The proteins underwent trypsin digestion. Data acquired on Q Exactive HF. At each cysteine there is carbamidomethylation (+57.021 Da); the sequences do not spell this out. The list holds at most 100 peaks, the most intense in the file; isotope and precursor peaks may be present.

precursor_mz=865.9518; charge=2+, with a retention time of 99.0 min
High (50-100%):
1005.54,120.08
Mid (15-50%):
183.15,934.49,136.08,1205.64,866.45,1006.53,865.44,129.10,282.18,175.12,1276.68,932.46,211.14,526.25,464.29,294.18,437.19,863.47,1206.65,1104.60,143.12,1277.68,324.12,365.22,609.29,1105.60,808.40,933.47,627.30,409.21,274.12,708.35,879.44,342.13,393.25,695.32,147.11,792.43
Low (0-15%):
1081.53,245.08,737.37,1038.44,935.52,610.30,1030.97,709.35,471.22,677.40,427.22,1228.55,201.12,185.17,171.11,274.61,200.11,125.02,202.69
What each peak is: nothing assigned
Call: unassigned